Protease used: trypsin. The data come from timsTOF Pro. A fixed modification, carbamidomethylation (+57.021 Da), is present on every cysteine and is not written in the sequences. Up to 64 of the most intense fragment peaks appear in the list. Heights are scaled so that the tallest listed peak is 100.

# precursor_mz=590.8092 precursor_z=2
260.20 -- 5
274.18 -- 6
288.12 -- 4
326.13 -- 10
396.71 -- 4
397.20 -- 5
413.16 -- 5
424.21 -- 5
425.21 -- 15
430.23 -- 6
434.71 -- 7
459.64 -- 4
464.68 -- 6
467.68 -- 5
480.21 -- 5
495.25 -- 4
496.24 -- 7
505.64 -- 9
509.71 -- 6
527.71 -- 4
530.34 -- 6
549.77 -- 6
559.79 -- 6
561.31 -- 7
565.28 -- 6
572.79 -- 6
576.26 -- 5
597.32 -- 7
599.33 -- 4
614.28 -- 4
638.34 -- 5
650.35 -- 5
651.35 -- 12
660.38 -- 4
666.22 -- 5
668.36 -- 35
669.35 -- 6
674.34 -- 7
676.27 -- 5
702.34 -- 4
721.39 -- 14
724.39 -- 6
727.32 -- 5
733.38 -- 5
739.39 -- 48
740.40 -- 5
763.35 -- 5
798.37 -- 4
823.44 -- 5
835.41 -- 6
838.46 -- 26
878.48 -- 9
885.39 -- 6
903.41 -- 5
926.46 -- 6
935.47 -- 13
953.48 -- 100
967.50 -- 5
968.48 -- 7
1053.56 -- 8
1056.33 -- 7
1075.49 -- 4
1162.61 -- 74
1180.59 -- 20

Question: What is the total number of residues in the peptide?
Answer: Length: 11 residues.

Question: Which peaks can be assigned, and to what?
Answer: y2 +LK (260.20), y5 +YSS (597.32), y6 +A (668.36), y7 +A (739.39), y8 +V (838.46), y9 +D (953.48), y6-H2O (650.35), y6-NH3 (651.35), y7-H2O (721.39), y9-H2O (935.47), b3-NH3 (326.13), b4-NH3 (425.21), b5-H2O (495.25), b5-NH3 (496.24), b9-H2O (903.41)

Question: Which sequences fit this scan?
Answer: QVDVAAYSSLK
P(correct): 0.99

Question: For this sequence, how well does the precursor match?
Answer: Calc. m/z 590.8141, error -8.2 ppm.